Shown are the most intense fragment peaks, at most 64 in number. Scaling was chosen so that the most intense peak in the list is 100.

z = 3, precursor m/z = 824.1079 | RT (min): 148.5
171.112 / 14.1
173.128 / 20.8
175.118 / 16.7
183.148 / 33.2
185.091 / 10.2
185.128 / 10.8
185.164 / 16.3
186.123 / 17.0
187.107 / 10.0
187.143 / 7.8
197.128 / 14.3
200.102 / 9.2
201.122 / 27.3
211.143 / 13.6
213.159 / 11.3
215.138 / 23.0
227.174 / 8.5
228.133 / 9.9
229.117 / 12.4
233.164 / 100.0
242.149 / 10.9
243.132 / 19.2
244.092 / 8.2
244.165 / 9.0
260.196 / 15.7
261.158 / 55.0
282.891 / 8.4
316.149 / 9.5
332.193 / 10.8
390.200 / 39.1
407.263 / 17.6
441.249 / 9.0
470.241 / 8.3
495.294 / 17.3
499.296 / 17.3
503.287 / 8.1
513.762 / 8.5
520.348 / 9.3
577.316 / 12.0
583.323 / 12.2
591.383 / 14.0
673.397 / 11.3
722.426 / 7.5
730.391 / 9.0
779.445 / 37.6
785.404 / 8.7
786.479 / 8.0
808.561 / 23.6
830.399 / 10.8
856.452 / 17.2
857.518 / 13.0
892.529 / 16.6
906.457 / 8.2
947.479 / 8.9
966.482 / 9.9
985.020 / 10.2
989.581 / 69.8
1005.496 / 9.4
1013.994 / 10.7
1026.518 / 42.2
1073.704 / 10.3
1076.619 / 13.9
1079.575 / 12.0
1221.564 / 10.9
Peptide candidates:
1. FLEIGKYDLSNNSPLGMALFLK [99%]
Mods: none; Molecular formula: C115H180N26O32S; Precursor mass error: +1.7 ppm; Intensity explained: 63%; Cleavages seen: 14 of 21; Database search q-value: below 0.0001; Measured neutral mass: 2469.302 Da
Identified fragments: int. IG (171.112); int. LS-CO (173.128); int. PL-CO (183.148); int. SP (185.091); int. AL (185.128); int. GK (186.123); int. LS (201.122); int. PL (211.143); int. LE-CO (215.138); int. DL (229.117); a(2) (233.164); int. LE (243.132); y(2) (260.196); b(2) (261.158); int. DLS (316.149); int. ALF (332.193); b(3) (390.200); y(3) (407.263); int. PLGMA (470.241); y(9)++ (495.294); b(4) (503.287); y(4) (520.348); int. PLGMAL (583.323); y(5) (591.383); y(6) (722.426); y(7) (779.445); y(8) (892.529); b(8) (966.482); y(9) (989.581); y(10) (1076.619); b(9) (1079.575)

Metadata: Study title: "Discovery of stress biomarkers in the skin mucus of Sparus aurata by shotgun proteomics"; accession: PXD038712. The material is from Sparus aurata. The sample: material: skin mucus; treatment: repeated net-handling. Enzyme used for proteolysis: trypsin. What were the spectra measured on? Q Exactive.